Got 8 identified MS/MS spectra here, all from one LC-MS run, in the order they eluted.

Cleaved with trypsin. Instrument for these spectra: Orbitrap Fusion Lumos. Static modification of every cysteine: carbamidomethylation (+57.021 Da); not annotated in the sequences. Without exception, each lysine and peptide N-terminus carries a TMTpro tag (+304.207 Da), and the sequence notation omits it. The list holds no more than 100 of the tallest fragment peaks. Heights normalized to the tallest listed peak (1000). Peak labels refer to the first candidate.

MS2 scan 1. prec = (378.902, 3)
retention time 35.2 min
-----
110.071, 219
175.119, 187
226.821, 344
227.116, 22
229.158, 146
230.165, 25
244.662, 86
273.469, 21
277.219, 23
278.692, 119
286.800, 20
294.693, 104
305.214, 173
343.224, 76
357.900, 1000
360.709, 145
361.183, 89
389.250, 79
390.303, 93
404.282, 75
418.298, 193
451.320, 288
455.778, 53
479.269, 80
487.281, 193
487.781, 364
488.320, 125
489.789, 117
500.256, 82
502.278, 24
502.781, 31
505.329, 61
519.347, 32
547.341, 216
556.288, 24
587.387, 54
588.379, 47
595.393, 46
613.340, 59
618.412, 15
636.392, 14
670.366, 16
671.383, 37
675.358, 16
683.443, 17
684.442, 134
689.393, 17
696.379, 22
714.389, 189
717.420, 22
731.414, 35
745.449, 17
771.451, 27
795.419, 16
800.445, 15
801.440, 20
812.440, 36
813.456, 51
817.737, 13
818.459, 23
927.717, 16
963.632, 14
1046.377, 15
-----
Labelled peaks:
m/z 175.119: y(1)
m/z 361.183: y(3)
m/z 731.414: y(6)
m/z 404.282: b(1)
m/z 505.329: b(2)
m/z 618.412: b(3)
m/z 500.256: y(4)-NH3
m/z 613.340: y(5)-NH3
m/z 714.389: y(6)-NH3
m/z 305.214: cleaved tag
Candidate: VTLRGER (good)
Calculated mass: 1133.6841 Da; Intensity explained: 16%; Order taken from the database: G5-E6

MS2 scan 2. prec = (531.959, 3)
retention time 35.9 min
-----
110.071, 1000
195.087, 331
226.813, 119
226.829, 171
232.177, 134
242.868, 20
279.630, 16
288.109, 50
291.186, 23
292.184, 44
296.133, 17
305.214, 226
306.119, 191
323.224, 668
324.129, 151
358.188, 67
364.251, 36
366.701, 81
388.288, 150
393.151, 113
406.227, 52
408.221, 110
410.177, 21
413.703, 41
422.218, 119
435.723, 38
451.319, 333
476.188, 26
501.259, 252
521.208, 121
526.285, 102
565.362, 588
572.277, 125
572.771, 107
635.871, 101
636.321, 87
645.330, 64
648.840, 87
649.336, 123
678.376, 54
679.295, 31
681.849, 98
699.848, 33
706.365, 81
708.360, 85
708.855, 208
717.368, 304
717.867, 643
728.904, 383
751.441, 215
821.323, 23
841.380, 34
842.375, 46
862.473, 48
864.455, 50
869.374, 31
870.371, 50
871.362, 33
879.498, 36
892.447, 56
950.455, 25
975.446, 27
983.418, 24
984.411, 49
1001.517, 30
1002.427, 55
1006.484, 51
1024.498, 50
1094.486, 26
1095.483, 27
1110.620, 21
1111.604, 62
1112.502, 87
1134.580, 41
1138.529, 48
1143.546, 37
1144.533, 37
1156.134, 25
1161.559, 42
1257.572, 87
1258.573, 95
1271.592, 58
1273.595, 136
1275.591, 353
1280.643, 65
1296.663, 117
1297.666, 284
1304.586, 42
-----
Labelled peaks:
m/z 451.319: y(1)
m/z 565.362: y(2)
m/z 751.441: y(3)
m/z 879.498: y(4)
m/z 358.188: b(4) 2+
m/z 422.218: b(5) 2+
m/z 1143.546: b(7)
m/z 572.277: b(7) 2+
m/z 862.473: y(4)-NH3
m/z 1134.580: y(7)-H2O
m/z 413.703: b(5)-NH3 2+
m/z 526.285: precursor-NH3 3+
m/z 110.071: immonium H
m/z 305.214: cleaved tag
Candidate: HGESQWNK (good)
Calculated mass: 1592.8556 Da; Intensity explained: 28%; Order taken from the database: H1-S4

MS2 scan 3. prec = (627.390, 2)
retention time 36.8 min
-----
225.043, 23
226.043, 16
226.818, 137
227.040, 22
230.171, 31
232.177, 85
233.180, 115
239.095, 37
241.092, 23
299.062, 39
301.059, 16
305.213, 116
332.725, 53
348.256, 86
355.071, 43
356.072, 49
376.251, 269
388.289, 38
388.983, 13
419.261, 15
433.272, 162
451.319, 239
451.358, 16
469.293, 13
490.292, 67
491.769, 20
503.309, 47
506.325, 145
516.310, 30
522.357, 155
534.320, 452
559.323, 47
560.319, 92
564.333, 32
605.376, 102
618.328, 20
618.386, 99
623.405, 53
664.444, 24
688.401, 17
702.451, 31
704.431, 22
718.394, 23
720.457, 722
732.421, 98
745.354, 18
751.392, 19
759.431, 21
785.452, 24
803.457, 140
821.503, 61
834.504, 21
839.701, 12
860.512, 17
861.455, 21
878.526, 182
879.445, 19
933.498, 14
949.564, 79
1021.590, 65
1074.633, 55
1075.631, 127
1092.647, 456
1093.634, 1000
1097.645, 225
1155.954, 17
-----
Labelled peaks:
m/z 451.319: y(1)
m/z 522.357: y(2)
m/z 623.405: y(3)
m/z 720.457: y(4)
m/z 821.503: y(5)
m/z 878.526: y(6)
m/z 376.251: b(1)
m/z 433.272: b(2)
m/z 534.320: b(3)
m/z 732.421: b(5)
m/z 803.457: b(6)
m/z 702.451: y(4)-H2O
m/z 860.512: y(6)-H2O
m/z 516.310: b(3)-H2O
m/z 785.452: b(6)-H2O
m/z 348.256: a(1)
m/z 506.325: a(3)
m/z 618.386: precursor-H2O 2+
m/z 305.213: cleaved tag
Candidate: AGTPTAK (firm)
Calculated mass: 1252.7636 Da; Intensity explained: 47%; Order taken from the database: none

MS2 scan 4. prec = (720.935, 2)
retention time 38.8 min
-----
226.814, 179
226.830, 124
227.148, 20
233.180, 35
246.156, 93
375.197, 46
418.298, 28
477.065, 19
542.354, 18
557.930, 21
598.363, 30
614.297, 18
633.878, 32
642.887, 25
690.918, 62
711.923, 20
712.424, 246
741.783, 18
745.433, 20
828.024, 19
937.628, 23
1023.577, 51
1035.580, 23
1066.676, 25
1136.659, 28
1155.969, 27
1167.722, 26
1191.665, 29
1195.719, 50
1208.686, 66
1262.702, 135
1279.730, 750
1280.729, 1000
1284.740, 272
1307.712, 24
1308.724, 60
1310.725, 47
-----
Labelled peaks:
m/z 246.156: y(2)
m/z 375.197: y(3)
m/z 1023.577: y(6)
m/z 418.298: b(1)
m/z 937.628: b(3)
m/z 1066.676: b(4)
m/z 1195.719: b(5)
m/z 598.363: b(5) 2+
m/z 633.878: b(6) 2+
m/z 1167.722: a(5)
m/z 711.923: precursor-H2O 2+
m/z 712.424: precursor-NH3 2+
Candidate: LSKEEAR (firm)
Calculated mass: 1439.8593 Da; Intensity explained: 18%; Order taken from the database: S2-K3

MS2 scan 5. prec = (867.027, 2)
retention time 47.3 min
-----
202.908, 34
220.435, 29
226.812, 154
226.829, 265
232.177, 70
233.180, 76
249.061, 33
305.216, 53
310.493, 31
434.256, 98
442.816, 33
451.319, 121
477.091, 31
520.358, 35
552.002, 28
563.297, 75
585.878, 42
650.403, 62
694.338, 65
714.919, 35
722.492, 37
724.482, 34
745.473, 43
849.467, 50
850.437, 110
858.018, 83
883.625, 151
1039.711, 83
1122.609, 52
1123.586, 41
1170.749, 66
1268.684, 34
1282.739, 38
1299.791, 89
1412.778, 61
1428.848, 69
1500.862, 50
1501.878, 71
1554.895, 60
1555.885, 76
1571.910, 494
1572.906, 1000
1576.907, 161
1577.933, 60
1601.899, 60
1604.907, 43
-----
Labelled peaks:
m/z 451.319: y(1)
m/z 883.625: y(2)
m/z 1039.711: y(4)
m/z 520.358: y(4) 2+
m/z 1170.749: y(5)
m/z 585.878: y(5) 2+
m/z 1299.791: y(6)
m/z 650.403: y(6) 2+
m/z 434.256: b(1)
m/z 563.297: b(2)
m/z 694.338: b(3)
m/z 850.437: b(5)
m/z 1282.739: b(6)
m/z 858.018: precursor-H2O 2+
m/z 305.216: cleaved tag
Candidate: EEMGVKK (firm)
Calculated mass: 1732.0375 Da; Intensity explained: 26%; Order taken from the database: G4-V5

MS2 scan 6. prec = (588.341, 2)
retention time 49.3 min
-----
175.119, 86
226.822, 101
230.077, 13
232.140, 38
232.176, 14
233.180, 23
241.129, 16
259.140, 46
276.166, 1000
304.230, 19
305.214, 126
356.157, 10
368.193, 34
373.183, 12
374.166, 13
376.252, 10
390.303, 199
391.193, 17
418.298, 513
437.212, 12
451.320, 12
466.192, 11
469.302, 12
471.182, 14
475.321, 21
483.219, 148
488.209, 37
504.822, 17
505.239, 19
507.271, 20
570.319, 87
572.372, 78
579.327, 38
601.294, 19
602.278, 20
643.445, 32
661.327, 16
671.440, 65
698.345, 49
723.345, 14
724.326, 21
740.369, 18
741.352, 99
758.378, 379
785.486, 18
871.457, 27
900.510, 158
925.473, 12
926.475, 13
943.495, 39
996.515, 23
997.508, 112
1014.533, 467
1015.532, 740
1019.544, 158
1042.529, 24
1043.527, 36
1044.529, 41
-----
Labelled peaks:
m/z 175.119: y(1)
m/z 276.166: y(2)
m/z 391.193: y(3)
m/z 505.239: y(4)
m/z 661.327: y(6)
m/z 758.378: y(7)
m/z 418.298: b(1)
m/z 572.372: b(3)
m/z 671.440: b(4)
m/z 785.486: b(5)
m/z 900.510: b(6)
m/z 259.140: y(2)-NH3
m/z 373.183: y(3)-H2O
m/z 374.166: y(3)-NH3
m/z 488.209: y(4)-NH3
m/z 740.369: y(7)-H2O
m/z 741.352: y(7)-NH3
m/z 390.303: a(1)
m/z 643.445: a(4)
m/z 579.327: precursor-H2O 2+
m/z 230.077: int(ND)
m/z 368.193: int(PGVN)
m/z 483.219: int(PGVND)
m/z 305.214: cleaved tag
Candidate: LPGVNDTR (firm)
Calculated mass: 1174.6631 Da; Intensity explained: 58%; Order taken from the database: none

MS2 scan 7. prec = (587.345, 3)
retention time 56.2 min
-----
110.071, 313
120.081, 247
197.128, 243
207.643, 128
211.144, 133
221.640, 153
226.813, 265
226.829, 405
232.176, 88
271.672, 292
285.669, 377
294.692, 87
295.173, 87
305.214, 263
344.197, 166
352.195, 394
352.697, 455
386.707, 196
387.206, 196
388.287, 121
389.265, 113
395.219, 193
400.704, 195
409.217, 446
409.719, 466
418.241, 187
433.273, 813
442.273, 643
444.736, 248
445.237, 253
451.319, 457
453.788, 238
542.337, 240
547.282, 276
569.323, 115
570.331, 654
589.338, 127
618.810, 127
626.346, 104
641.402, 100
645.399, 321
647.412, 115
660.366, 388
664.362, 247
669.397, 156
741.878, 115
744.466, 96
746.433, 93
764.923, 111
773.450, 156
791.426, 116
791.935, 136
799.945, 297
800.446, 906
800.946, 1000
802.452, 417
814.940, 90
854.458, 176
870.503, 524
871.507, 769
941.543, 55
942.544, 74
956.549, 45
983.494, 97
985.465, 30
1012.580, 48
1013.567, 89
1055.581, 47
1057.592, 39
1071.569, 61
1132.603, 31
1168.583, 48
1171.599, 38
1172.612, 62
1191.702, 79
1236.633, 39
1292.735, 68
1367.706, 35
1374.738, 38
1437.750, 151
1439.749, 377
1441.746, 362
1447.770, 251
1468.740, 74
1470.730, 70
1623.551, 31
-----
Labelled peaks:
m/z 451.319: y(1)
m/z 389.265: y(4) 2+
m/z 453.788: y(5) 2+
m/z 1191.702: y(8)
m/z 1292.735: y(9)
m/z 569.323: b(2)
m/z 626.346: b(3)
m/z 854.458: b(5)
m/z 983.494: b(6)
m/z 647.412: y(3)-NH3
m/z 305.214: cleaved tag
Candidate: YTGIDEIGRK (good)
Calculated mass: 1759.0125 Da; Intensity explained: 10%; Order taken from the database: I4-D5, I7-R9
Likely co-fragmented peptide: HFNNAPIIEVSGR, 3+, precursor 586.66. Ions: y(4) 418.241, y(5) 547.282, b(2) 589.338, y(6) 660.366, y(7) 773.450, y(8) 870.503, y(9) 941.543, y(10) 1055.581

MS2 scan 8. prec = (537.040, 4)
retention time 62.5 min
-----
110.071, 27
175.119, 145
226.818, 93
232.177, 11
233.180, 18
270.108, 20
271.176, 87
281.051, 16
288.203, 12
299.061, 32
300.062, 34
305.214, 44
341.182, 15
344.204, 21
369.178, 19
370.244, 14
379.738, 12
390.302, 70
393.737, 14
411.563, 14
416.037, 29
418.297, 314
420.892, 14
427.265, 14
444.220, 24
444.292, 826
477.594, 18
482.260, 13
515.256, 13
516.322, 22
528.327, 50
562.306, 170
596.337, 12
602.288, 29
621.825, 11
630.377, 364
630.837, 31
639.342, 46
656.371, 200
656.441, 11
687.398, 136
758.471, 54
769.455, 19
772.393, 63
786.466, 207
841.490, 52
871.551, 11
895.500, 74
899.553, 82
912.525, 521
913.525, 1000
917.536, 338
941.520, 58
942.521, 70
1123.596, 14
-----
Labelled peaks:
m/z 175.119: y(1)
m/z 444.220: y(4)
m/z 515.256: y(5)
m/z 602.288: y(6)
m/z 772.393: y(8)
m/z 1123.596: b(7)
m/z 562.306: b(7) 2+
m/z 630.837: b(8) 2+
m/z 420.892: b(8) 3+
m/z 477.594: b(10) 3+
m/z 621.825: b(8)-H2O 2+
m/z 110.071: immonium H
m/z 305.214: cleaved tag
Candidate: RYAEIADHLGLSAPGDR (good)
Calculated mass: 2144.1299 Da; Intensity explained: 11%; Order taken from the database: R1-D7, P14-D16